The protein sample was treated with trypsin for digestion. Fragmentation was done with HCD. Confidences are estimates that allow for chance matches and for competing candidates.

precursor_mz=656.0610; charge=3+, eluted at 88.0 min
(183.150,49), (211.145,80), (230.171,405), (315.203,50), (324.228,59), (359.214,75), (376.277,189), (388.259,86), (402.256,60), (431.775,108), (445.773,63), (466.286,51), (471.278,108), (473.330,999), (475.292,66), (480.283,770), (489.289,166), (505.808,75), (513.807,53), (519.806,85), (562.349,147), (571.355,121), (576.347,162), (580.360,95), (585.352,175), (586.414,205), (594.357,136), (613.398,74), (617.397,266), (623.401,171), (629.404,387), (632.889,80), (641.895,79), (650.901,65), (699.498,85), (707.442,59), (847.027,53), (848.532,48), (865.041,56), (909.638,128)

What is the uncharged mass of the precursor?
1965.161 Da [(m/z − 1.00728) × 3].

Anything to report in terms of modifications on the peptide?
Yes, modified as follows: a TMT 6/10/11-plex tag on the N-terminus, a TMT 6/10/11-plex tag on K3, phosphorylation on S5 and a TMT 6/10/11-plex tag on K11.

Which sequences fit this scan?
[+229.1629]-ESK[+229.1629]SS[+79.9663]PIILPK[+229.1629]
ID confidence: 98%

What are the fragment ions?
- y1, 376.277
- y2, 473.330
- y3, 586.414
- y4, 699.498
- y6, 909.638
- b1, 359.214
- b3++, 402.256
- b4++, 445.773
- b5-H3PO4++, 480.283
- b7-H3PO4++, 585.352
- b8-H3PO4++, 641.895
- prec-H3PO4+++, 623.401
- PI-CO internal, 183.150
- PI internal, 211.145
- PII internal, 324.228
- intact tag, 230.171